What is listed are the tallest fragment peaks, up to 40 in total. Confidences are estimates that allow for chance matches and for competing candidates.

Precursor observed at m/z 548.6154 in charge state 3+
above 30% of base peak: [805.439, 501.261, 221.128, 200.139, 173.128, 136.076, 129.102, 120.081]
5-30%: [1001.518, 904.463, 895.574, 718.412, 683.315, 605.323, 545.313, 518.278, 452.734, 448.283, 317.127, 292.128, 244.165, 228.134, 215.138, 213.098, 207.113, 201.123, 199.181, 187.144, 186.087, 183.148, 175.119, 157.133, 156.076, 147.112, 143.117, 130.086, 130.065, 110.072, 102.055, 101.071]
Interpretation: NIANMVPPFDQK[+114.0429]R
Match probability: 0.90
Other possibilities: none found
Monoisotopic mass: 1642.8250 Da; Error: -0.4 ppm; Explained intensity: 36%; Backbone bonds with an ion: 5 of 12; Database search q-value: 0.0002; Measured neutral mass: 1642.824 Da
Annotation: imm F = 120.081; y7²⁺ = 501.261; a2 = 200.139; y7 = 1001.518; y1 = 175.119; imm Q = 101.071; b2 = 228.134; y6 = 904.463; int ANM = 317.127; y6²⁺ = 452.734; y3 = 545.313

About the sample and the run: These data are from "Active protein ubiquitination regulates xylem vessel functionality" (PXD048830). Species sampled: Arabidopsis thaliana. Conditions of this sample: material: seedling; treatment: dexamethasone (DEX); dose: 10 uM; time: 6 h; medium: Murashige and Skoog medium; extract: ubiquitin remnant (K-ε-GG) peptide immunoprecipitation. Peptides were generated by digestion with trypsin. MS2 spectra: HCD, acquired on Q Exactive Plus.